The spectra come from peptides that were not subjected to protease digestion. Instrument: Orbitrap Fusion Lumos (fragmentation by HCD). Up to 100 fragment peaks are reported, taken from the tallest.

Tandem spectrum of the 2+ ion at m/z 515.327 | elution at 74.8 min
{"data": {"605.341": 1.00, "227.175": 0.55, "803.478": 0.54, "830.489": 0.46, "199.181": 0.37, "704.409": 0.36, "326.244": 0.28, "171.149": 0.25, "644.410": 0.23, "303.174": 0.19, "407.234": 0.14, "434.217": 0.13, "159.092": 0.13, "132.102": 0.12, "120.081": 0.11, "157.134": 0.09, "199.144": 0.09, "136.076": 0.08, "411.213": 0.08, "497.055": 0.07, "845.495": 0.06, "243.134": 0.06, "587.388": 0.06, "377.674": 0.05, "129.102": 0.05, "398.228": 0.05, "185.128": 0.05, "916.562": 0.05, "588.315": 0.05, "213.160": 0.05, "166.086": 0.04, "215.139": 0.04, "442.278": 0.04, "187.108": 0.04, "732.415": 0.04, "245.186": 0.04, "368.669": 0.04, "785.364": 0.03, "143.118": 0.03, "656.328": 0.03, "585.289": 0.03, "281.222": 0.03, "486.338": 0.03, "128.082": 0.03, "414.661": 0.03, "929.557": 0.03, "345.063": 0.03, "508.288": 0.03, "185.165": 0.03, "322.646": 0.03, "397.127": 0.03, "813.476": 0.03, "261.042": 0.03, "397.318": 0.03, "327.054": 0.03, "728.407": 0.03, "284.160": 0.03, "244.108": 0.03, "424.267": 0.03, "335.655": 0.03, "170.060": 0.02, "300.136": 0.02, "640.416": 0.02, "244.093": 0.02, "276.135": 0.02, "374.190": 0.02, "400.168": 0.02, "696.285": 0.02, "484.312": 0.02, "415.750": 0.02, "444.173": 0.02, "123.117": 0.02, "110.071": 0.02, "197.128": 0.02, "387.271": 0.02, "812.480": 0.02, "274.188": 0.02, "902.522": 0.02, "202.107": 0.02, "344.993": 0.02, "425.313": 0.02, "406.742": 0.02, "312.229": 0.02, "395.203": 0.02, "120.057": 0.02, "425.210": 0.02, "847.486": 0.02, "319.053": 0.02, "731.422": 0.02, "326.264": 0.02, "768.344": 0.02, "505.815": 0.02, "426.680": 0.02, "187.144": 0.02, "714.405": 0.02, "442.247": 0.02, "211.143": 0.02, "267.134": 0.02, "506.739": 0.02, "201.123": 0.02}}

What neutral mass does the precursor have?
It is 1028.639 Da, since (m/z − 1.00728) × 2 gives that value.

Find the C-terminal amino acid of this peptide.
Y = tyrosine.

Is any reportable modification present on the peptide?
No, nothing to report.

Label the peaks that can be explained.
395.203: y3 +GRY | 508.288: y4 +L | 605.341: y5 +P | 303.174: y5^2 | 704.409: y6 +V | 803.478: y7 +V | 916.562: y8 +L | 227.175: b2 +LL | 326.244: b3 +V | 425.313: b4 +V | 588.315: y5-17 | 199.181: a2 | 397.318: a4 | 171.149: int VV-28 | 185.165: int LV-28 | 197.128: int VP | 199.144: int VV | 211.143: int PL | 213.160: int LV | 312.229: int LVV | 424.267: int PLGR | 136.076: Imm-Y

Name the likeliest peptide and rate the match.
LLVVPLGRY
Conf.: high

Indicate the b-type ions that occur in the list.
b2, b3 and b4.

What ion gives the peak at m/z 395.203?
Peak m/z 395.203 -> y3: the last 3 residues (GRY), charge 1+.